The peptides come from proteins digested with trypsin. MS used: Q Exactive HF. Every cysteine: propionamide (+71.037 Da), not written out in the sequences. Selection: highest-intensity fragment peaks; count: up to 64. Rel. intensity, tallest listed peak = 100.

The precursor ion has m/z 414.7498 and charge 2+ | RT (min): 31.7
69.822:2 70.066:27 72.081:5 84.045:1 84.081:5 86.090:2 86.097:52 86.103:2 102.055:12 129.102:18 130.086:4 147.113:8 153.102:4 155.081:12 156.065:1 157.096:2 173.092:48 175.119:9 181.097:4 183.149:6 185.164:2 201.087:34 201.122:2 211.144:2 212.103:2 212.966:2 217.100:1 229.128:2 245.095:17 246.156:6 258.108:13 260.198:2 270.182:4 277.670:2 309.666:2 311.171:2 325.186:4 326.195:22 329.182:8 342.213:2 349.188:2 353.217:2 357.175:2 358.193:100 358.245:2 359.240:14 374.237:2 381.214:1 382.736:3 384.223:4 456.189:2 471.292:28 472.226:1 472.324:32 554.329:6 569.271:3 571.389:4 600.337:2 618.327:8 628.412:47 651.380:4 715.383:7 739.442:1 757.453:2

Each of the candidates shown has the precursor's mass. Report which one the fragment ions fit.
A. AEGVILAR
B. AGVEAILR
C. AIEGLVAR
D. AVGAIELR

A, namely AEGVILAR. How many b and y ions match? 10 for A, 4 for B, 3 for C and 2 for D.

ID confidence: 99%
Peak assignments:
| m/z | ion |
|---|---|
| 175.119 | y1 +R |
| 246.156 | y2 +A |
| 359.240 | y3 +L |
| 472.324 | y4 +I |
| 571.389 | y5 +V |
| 628.412 | y6 +G |
| 757.453 | y7 +E |
| 201.087 | b2 +AE |
| 258.108 | b3 +G |
| 357.175 | b4 +V |
| 229.128 | y2-17 |
| 342.213 | y3-17 |
| 739.442 | y7-18 |
| 173.092 | a2 |
| 329.182 | a4 |
| 129.102 | internal-GV-28 |
| 157.096 | internal-GV |
| 270.182 | internal-GVI |
| 72.081 | imm(V) |
| 84.045 | imm(E-18) |
| 86.097 | imm(L/I) |
| 102.055 | imm(E) |
Probably mixed in: LPM[+15.9949]PNLK/2 at m/z 414.74, with y1 147.113, b2 211.144, y2 260.198, y3 374.237, y4 471.292, b5 569.271, y5 618.327, y6 715.383